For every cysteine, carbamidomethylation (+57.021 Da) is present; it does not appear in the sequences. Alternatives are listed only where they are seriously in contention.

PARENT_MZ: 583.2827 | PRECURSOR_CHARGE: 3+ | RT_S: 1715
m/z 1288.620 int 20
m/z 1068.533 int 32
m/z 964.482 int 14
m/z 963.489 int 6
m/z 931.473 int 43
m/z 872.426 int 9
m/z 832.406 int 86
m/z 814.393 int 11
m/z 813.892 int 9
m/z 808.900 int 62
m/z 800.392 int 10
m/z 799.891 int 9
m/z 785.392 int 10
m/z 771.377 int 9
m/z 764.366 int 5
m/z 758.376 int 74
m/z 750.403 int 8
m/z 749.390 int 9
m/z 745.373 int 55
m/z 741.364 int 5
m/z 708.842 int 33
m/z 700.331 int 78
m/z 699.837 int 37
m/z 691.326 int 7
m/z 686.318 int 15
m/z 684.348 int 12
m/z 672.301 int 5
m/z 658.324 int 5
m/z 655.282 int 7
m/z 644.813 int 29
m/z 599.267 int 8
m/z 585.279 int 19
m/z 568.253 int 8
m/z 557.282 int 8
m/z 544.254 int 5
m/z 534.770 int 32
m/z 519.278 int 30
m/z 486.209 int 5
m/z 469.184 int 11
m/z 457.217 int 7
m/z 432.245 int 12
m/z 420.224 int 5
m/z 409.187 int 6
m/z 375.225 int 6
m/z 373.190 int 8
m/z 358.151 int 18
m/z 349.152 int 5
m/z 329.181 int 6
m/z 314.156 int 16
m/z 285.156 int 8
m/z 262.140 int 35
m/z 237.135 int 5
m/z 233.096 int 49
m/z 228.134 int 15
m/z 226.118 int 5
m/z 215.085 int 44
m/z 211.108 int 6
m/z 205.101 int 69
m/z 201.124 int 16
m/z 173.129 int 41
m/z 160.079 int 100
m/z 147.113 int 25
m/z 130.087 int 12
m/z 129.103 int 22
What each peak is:
y1-H2O	129.103
y1-NH3	130.087
y1	147.113
internal TV-CO	173.129
internal TV	201.124
a2	205.101
b2-H2O	215.085
internal VQ	228.134
b2	233.096
internal HV	237.135
y2	262.140
internal VQG	285.156
b3-H2O	314.156
internal TVQ	329.181
internal QGY	349.152
internal GYH	358.151
y7²⁺	373.190
y3	375.225
b7²⁺	409.187
y4	432.245
internal GYHV	457.217
internal QGYH	486.209
y5	519.278
y10²⁺	534.770
internal PESGLD	599.267
y12²⁺	644.813
y13-H2O²⁺	699.837
y13-NH3²⁺	700.331
y13²⁺	708.842
y7	745.373
y14²⁺	758.376
y15-H2O²⁺	799.891
y15-NH3²⁺	800.392
y15²⁺	808.900
y8-H2O	814.393
y8	832.406
y9	931.473
y10	1068.533
y12	1288.620
Proposed sequence: MTVQGYHVSPESGLDK 99%
Calculated mass: 1746.8247 Da
Matched intensity: 78%
Bond coverage: 13 of 15
Source protein: Killer protein of pyocin s3 (GPY51_13220, A0A6L9JLV3)
Location: 307-322
Neutral mass: 1746.826 Da

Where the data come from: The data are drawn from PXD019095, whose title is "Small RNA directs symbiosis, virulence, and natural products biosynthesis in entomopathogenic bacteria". This sample is of Photorhabdus laumondii origin. Protease: trypsin. Spectra from Q Exactive.